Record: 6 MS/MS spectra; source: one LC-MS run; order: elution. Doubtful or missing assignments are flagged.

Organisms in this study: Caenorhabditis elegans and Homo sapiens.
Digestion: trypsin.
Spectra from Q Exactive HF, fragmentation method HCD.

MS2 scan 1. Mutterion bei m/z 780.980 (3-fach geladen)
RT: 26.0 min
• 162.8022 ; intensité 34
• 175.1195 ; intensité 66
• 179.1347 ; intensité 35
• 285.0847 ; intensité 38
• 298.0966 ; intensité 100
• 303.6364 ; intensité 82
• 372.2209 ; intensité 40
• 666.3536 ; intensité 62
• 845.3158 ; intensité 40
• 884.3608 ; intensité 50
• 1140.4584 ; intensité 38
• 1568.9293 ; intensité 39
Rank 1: HC[Carbamidomethyl]FTSPDYQQQC[Carbamidomethyl]HEM[Oxidation]AER via the M+1 peak
Confidence: 0.60
Alternative assignments: none in contention
Ions assigned: y1 at 175.12, b2 at 298.10, b7 at 845.32

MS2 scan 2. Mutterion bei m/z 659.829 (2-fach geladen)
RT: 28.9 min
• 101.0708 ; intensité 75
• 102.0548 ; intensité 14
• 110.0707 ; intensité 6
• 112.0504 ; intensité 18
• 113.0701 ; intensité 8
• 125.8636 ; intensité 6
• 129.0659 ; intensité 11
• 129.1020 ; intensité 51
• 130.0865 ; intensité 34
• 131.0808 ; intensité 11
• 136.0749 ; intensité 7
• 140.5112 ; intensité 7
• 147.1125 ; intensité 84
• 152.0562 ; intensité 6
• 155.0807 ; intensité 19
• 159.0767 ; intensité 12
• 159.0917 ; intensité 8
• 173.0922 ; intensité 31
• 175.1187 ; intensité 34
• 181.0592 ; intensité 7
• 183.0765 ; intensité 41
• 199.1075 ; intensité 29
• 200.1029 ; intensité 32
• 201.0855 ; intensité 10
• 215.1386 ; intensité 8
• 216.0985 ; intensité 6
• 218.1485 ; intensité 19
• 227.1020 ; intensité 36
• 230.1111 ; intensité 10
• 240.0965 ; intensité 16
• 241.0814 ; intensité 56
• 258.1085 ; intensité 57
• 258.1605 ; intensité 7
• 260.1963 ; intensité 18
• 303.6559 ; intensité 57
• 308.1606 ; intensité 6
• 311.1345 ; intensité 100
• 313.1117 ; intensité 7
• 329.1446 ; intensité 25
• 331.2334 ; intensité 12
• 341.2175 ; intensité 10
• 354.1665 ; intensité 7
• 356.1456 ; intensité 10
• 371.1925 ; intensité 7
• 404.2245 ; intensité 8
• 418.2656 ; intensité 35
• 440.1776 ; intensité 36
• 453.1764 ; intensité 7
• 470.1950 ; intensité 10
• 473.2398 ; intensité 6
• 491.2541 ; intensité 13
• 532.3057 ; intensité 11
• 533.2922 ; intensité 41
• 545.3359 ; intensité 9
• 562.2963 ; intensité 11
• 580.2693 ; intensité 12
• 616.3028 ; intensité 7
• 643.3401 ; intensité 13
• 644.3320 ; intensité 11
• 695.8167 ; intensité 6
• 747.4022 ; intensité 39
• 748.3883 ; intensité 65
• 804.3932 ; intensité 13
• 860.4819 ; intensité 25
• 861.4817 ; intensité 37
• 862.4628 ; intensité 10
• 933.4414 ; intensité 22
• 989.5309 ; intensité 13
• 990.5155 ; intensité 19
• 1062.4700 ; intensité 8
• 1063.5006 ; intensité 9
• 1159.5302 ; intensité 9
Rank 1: EAQELSQN[Deamidated]SAIK
Confidence: 0.80
Alternative assignments: EAQELSQNSAIK via the M+1 peak, probability 0.10; EAQELSQ[Deamidated]NSAIK, probability 0.05
Ions assigned (best match): imm Q at 101.07, a1 at 102.05, y1-H2O at 129.10, y1-NH3 at 130.09, SA-CO internal at 131.08, y1 at 147.11, SA internal at 159.08, a2 at 173.09, b2-H2O at 183.08, AQ internal at 200.10, b2 at 201.09, SQ internal at 216.10, QE-CO internal at 230.11, QE-H2O internal at 240.10, QE internal at 258.11, y2 at 260.20, b3-H2O at 311.13, b3 at 329.14, y3 at 331.23, QEL internal at 371.19, y4 at 418.27, b4-H2O at 440.18, y5 at 533.29, y6-H2O at 643.34, y7 at 748.39, y9 at 990.52

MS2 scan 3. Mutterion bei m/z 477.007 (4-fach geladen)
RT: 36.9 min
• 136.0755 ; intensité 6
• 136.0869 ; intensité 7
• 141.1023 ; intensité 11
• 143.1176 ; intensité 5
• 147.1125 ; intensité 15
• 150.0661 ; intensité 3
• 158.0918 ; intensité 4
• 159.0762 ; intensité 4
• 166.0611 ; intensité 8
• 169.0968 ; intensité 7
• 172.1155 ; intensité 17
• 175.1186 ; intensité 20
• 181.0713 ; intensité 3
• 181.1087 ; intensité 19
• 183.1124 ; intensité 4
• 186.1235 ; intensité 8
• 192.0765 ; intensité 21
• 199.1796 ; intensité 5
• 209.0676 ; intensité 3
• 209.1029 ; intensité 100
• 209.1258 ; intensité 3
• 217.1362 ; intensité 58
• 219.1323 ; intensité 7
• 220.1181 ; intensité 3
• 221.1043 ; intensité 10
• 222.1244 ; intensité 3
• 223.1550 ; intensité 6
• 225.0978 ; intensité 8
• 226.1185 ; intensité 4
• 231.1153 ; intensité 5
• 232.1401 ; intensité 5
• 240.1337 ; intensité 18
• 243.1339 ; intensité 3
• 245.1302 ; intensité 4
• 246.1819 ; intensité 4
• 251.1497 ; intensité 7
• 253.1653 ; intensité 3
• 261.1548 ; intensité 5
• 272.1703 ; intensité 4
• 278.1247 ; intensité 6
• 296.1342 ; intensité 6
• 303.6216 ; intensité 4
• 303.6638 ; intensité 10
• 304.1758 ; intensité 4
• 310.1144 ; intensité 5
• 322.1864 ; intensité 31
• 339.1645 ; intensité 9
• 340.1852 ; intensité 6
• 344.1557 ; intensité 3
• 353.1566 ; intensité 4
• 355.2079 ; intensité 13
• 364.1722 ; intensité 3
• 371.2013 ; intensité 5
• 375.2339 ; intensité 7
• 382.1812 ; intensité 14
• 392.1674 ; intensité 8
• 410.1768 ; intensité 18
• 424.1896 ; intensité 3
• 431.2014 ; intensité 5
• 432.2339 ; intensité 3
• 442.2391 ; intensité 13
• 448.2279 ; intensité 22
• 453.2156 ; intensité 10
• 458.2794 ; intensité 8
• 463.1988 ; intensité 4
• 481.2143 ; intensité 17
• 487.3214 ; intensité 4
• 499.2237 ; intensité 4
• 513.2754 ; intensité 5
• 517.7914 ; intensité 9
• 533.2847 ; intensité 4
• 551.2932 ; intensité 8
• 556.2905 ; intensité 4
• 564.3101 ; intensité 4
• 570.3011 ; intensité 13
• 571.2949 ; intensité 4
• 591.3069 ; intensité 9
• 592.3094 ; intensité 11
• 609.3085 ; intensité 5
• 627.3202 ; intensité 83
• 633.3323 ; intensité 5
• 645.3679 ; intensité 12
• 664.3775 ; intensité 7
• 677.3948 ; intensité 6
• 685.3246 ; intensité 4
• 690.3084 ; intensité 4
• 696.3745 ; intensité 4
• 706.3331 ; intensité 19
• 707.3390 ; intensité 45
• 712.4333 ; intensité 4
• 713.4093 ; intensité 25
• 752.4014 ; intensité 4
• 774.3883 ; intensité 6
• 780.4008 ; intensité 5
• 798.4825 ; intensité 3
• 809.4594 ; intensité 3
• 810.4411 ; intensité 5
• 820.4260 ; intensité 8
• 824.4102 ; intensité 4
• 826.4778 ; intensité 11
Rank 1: unassigned

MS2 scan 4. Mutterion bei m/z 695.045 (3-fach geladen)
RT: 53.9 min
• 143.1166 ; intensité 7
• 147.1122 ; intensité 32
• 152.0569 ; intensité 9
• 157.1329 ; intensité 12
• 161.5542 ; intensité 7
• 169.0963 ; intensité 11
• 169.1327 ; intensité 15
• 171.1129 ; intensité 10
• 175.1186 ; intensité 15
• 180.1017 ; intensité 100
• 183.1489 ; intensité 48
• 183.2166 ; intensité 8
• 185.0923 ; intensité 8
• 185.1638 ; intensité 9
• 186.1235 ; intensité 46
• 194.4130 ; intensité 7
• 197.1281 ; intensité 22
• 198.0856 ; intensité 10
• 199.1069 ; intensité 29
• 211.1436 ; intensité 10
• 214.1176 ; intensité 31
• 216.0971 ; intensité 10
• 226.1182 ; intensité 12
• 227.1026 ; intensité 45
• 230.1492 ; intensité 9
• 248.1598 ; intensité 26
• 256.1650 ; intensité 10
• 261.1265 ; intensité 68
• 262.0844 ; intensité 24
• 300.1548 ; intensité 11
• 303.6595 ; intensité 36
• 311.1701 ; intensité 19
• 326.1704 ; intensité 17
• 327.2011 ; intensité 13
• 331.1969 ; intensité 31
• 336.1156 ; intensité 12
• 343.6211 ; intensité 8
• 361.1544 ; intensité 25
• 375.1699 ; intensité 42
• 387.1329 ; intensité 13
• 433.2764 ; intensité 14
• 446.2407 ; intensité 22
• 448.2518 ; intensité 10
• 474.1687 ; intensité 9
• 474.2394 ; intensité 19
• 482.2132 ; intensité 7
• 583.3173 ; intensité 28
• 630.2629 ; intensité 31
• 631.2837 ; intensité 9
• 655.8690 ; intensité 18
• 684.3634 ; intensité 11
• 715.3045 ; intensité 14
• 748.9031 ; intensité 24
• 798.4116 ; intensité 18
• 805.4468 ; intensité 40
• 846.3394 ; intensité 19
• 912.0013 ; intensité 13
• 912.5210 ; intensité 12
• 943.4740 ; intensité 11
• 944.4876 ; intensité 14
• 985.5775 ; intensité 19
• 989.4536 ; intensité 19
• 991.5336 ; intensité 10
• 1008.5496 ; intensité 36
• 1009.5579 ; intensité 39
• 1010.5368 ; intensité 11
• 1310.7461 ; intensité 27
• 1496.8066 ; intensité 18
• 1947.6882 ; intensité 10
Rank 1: IM[Oxidation]NVIGEPIDERGPIK[Carbamidomethyl]TK
Confidence: 0.75
Alternative assignments: none in contention
Ions assigned: y1 at 147.11, b2-CH4SO at 197.13, y2-H2O at 230.15, y2 at 248.16, b2 at 261.13, IGE internal at 300.15, b3-CH4SO at 311.17, PID internal at 326.17, NVI internal at 327.20, M[Oxidation]NV internal at 361.15, b3 at 375.17, y3 at 433.28, a4 at 446.24, b4 at 474.24, y11²⁺ at 655.87, y13²⁺ at 748.90, y14²⁺ at 805.45, y16²⁺ at 912.00, y8 at 985.58, y11 at 1310.75, y13 at 1496.81

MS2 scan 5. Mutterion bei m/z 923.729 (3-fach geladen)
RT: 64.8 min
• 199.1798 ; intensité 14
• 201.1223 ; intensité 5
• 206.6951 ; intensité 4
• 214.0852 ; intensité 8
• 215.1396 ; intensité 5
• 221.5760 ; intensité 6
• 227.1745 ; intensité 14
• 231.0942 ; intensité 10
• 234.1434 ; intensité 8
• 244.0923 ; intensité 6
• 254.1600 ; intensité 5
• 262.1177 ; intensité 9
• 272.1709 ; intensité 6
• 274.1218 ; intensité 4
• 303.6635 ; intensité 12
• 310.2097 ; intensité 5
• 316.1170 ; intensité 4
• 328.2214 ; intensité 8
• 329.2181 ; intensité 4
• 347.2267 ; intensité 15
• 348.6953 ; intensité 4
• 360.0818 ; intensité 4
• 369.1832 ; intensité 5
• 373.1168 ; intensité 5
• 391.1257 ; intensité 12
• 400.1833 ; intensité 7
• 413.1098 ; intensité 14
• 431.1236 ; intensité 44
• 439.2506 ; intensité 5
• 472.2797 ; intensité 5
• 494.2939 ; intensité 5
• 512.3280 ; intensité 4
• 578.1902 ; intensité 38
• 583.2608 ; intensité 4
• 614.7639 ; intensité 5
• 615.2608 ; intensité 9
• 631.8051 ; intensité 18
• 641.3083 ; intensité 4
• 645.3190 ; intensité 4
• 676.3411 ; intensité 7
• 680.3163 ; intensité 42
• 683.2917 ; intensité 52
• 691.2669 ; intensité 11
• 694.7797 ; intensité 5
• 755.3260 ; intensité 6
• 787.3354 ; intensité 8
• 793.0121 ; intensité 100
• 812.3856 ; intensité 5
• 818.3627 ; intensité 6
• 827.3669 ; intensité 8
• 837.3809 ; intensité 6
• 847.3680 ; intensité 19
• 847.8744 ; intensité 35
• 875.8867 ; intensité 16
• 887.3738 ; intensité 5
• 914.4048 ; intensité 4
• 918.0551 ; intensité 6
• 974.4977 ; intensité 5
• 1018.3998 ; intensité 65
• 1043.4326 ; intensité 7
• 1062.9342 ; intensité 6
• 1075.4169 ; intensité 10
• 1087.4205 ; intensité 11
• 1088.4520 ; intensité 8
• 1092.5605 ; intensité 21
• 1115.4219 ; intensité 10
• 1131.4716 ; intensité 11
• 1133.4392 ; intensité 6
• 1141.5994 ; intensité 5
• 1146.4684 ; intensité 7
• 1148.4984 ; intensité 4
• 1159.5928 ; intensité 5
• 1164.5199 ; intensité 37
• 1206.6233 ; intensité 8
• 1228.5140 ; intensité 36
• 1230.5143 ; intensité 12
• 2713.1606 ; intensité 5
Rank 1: FEDPRDAEDAIYGRN[Deamidated]GYDYGQC[Carbamidomethyl]R via the M+1 peak
Confidence: 0.55
Alternative assignments: none in contention
Ions assigned: y5 at 683.29, y12²⁺ at 755.33, y20³⁺ at 793.01, b14²⁺ at 818.36, y14²⁺ at 847.37, y14²⁺ iso1 at 847.87, b15²⁺ at 875.89, y8 at 1018.40, b18²⁺ at 1043.43, b9 at 1075.42, y9-H2O at 1115.42, y19-H2O²⁺ at 1131.47, y9 at 1133.44, b10 at 1146.47

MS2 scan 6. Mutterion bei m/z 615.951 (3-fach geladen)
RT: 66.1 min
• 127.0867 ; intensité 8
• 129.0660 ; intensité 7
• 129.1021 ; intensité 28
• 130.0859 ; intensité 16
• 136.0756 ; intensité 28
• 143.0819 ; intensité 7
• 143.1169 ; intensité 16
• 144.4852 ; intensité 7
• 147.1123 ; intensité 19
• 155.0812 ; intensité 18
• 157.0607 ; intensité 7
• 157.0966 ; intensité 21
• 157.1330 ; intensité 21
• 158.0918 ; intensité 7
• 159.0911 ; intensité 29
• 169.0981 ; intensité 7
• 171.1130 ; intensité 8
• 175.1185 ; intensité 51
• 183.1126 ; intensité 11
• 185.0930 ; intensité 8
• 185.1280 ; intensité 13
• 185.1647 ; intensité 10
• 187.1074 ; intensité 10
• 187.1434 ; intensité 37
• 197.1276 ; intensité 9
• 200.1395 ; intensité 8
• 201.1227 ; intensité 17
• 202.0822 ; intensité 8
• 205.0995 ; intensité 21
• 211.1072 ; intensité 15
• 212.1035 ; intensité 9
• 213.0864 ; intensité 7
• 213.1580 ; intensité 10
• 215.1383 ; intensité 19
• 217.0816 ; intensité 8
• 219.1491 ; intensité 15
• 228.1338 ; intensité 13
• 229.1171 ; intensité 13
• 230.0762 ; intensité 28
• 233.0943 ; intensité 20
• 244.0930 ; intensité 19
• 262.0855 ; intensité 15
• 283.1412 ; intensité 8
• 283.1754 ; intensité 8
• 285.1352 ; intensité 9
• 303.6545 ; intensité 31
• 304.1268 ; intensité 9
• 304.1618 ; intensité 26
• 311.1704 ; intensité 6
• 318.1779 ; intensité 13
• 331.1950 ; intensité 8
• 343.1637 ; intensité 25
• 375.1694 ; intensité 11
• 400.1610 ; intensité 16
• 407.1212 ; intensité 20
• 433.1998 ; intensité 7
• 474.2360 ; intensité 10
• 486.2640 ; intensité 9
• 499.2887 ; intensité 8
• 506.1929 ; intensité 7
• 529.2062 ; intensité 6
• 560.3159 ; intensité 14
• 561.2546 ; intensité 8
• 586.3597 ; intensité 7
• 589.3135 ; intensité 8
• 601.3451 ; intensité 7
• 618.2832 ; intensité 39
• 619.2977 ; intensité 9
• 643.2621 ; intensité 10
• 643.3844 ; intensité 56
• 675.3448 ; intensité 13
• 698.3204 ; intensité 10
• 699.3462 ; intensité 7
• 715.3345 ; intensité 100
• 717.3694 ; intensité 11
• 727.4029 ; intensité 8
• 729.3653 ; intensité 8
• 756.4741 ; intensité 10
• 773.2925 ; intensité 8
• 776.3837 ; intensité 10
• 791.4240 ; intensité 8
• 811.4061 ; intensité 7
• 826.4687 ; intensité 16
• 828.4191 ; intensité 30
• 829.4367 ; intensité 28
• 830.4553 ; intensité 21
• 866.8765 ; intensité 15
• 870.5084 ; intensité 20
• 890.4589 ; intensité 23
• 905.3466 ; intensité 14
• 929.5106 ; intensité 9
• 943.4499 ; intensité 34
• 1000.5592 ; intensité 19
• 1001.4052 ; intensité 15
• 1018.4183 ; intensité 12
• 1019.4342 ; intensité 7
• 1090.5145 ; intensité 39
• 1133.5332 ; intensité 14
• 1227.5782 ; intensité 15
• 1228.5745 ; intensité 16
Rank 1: INEM[Dioxidation]VHFDLPGQEER
Confidence: 0.85
Alternative assignments: none in contention
Mods: dioxidation on M4 | Backbone bonds with an ion: 12 of 14
Ions assigned: y1-NH3 at 158.09, y1 at 175.12, a2 at 200.14, b2-NH3 at 211.11, b2 at 228.13, PGQ internal at 283.14, y2 at 304.16, M[Dioxidation]VH internal at 400.16, NEM[Dioxidation] internal at 407.12, y3 at 433.20, NEM[Dioxidation]V internal at 506.19, EM[Dioxidation]VH internal at 529.21, y4 at 561.25, y5 at 618.28, y6-NH3 at 698.32, y6 at 715.33, y7-NH3 at 811.41, y7 at 828.42, y14²⁺ at 866.88, y8 at 943.45, b8-NH3 at 1001.41, b8 at 1018.42, y9 at 1090.51, y10 at 1227.58, b10 at 1228.57